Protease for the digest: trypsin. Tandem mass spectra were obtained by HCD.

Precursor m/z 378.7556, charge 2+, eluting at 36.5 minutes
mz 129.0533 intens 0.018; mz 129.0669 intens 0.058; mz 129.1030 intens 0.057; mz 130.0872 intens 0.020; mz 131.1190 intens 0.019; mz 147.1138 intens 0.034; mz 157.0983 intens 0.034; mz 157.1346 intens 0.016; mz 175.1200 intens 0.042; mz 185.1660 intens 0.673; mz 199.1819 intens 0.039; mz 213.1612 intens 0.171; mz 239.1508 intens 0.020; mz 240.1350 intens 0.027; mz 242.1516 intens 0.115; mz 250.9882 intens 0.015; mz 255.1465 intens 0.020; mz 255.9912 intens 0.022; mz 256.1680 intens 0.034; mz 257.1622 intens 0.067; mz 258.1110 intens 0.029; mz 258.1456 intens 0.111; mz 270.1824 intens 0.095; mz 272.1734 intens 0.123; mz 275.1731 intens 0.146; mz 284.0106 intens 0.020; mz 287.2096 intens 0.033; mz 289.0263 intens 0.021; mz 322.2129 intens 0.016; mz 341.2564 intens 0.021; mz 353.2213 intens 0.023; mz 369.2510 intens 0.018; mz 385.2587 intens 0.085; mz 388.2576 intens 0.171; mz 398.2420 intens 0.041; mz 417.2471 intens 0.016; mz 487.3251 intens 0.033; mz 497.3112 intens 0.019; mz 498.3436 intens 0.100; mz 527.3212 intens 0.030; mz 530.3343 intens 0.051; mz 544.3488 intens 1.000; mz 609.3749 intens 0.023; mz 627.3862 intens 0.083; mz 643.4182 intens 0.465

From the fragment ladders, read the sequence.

A neutral mass of 755.497 Da follows from the precursor at m/z 378.7556 with charge 2+.

y ions read from the C-terminal end; the starting point is water plus a proton (19.018):
y1 147.1138: +128.0960 = K
y2 275.1731: +128.0593 = Q
y3 388.2576: +113.0845 = L/I
y4 487.3251: +99.0675 = V
y5 544.3488: +57.0237 = G
y6 643.4182: +99.0694 = V
MH+ - last y ion: 113.09 = L/I

From a start of one proton (1.007), the b ions read from the N-terminal end:
b2 213.1612: +212.1539 = tentatively L/I + V, order unknown
b3 270.1824: +57.0212 = G
b4 369.2510: +99.0686 = V
The whole peptide (MH+ - H2O) lies 369.24 above the last b ion, matching a gap, not read here

The matching sequence is IVGVLQK, which has a calculated mass of 755.491 Da. The mass differences alone cannot distinguish L from I.

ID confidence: 99%
Explained peaks: {"129.1030": "y1-18", "130.0872": "y1-17", "147.1138": "y1", "157.0983": "int. VG", "185.1660": "a2", "213.1612": "b2", "242.1516": "int. LQ", "256.1680": "int. VGV", "257.1622": "y2-18", "258.1456": "y2-17", "270.1824": "b3", "275.1731": "y2", "322.2129": "y6^2", "341.2564": "a4", "369.2510": "b4", "388.2576": "y3", "398.2420": "int. GVLQ", "487.3251": "y4", "527.3212": "y5-17", "544.3488": "y5", "643.4182": "y6"}